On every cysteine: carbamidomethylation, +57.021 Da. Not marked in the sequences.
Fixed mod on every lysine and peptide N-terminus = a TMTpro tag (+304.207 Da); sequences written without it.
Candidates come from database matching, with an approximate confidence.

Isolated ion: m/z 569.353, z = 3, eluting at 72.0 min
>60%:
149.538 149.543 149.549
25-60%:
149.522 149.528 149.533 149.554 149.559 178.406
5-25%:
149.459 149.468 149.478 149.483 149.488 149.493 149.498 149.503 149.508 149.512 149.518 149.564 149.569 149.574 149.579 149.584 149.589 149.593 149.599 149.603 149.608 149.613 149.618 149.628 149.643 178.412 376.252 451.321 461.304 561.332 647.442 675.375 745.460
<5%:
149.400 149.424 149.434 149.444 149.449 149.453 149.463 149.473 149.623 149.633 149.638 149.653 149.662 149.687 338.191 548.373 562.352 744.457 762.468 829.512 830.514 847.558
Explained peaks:
m/z 675.375: b4
m/z 451.321: y1
m/z 561.332: b3
m/z 647.442: y3
m/z 376.252: b1
m/z 847.558: y5
Assignment: AANNIASLLT(-h2o)K 0.35 or another sequence or form 0.65

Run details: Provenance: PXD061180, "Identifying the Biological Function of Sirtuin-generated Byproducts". organism=Homo sapiens. The sample: strain: HCT116; material: cell lysate; extract: soluble fraction after 48-58 °C heat gradient; multiplexed treatments: water control, O-acetyl-ADP-ribose, ADP-ribose, nicotinamide, NAD, AMP (1 mM each). The sample was digested using trypsin. For these measurements the instrument was Orbitrap Fusion Lumos and fragmentation was done by HCD.